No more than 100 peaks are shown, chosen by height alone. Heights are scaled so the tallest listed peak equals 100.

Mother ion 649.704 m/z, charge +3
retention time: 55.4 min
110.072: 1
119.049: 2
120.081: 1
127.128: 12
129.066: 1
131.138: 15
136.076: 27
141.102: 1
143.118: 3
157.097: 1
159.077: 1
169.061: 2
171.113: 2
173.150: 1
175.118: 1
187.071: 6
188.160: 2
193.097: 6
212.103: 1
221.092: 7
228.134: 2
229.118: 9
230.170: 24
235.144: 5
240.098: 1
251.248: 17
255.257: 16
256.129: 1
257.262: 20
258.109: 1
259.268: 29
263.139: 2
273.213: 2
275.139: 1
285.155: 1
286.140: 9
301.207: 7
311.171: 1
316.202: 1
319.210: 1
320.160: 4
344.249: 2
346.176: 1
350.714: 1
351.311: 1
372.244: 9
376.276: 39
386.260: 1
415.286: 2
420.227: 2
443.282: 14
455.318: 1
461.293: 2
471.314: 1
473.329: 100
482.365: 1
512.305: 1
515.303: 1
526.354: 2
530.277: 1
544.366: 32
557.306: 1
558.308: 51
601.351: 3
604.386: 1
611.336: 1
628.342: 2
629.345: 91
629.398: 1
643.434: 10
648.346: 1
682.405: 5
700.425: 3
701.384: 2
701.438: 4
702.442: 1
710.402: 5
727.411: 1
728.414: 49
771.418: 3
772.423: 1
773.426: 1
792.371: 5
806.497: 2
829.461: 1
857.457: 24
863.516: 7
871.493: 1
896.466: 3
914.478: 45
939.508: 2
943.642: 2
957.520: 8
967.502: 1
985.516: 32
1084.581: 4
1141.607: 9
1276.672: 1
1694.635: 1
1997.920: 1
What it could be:
- [TMT6plex]-AAAN[Deamidated]AVEGAVGYVAPK[TMT6plex], probability 0.99
Backbone bonds with an ion: 15 of 15
Stretches of unproven order: none
Assignments:
- y(1)+, 376.276
- y(2)+, 473.329
- y(3)+, 544.366
- y(4)+, 643.434
- y(5)+, 806.497
- y(6)+, 863.516
- b(1)+, 301.207
- b(2)+, 372.244
- b(3)+, 443.282
- b(4)+, 558.308
- b(5)+, 629.345
- b(6)+, 728.414
- b(7)+, 857.457
- b(8)+, 914.478
- b(9)+, 985.516
- b(10)+, 1084.581
- b(11)+, 1141.607
- y(2)-H2O+, 455.318
- y(3)-H2O+, 526.354
- b(5)-H2O+, 611.336
- b(6)-H2O+, 710.402
- b(8)-H2O+, 896.466
- b(9)-H2O+, 967.502
- a(1)+, 273.213
- a(2)+, 344.249
- a(3)+, 415.286
- a(5)+, 601.351
- a(7)+, 829.461
- a(9)+, 957.520
- GA internal, 129.066
- AV-CO internal, 143.118
- VG internal, 157.097
- AN[Deamidated]-CO internal, 159.077
- AV internal, 171.113
- AN[Deamidated] internal, 187.071
- GY-CO internal, 193.097
- GY internal, 221.092
- GAV internal, 228.134
- VE internal, 229.118
- YV-CO internal, 235.144
- AAN[Deamidated] internal, 258.109
- YV internal, 263.139
- GAVG internal, 285.155
- N[Deamidated]AV internal, 286.140
- VGY internal, 320.160
- Imm-Y, 136.076
- whole tag, 230.170
- reporter ion, 127.128
- reporter ion, 131.138

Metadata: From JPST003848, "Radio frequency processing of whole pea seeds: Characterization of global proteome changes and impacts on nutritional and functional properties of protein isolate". Sample organism: Lathyrus oleraceus subsp. oleraceus. Experimental condition: material: seed protein isolate. Proteins were subjected to digestion with trypsin. Measurements were performed with Q Exactive as the instrument.